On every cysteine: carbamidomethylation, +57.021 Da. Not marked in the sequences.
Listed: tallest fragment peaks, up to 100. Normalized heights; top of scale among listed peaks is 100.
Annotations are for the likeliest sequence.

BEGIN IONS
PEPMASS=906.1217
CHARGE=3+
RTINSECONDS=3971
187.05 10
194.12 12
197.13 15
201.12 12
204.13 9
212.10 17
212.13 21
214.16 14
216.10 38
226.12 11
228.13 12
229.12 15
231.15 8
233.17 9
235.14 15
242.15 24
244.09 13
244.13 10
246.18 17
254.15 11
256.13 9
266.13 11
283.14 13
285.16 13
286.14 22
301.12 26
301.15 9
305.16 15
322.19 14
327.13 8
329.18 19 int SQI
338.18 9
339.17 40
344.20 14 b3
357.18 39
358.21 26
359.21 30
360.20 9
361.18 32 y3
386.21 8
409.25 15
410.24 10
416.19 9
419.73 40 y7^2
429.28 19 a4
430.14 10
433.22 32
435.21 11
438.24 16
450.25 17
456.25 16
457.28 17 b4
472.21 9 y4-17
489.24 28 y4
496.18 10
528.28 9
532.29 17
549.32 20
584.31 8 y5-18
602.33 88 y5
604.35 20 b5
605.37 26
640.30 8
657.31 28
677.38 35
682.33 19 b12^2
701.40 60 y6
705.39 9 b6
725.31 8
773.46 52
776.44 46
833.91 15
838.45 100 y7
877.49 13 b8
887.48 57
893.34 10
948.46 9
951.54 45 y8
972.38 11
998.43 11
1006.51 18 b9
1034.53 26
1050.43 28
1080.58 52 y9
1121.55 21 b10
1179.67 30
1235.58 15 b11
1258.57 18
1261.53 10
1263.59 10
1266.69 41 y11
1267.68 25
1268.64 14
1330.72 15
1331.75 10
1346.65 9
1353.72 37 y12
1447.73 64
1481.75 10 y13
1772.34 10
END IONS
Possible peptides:
  KSQIFTTAEDNQSSVEIHVLQGER - 90%
Mods: none
Chemical formula: C115H186N34O42
Mass error: -1.1 ppm
Bond coverage: 17 of 23
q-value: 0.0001
Species: Kuenenia stuttgartiensis
Neutral mass: 2715.343 Da

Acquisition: Organisms in this study: Candidatus Kuenenia stuttgartensis and Candidatus Brocadia sapporoensis. Conditions of this sample: material: enrichment culture biomass. Protease used: trypsin. Fragmentation was carried out by HCD, with Q Exactive as the instrument.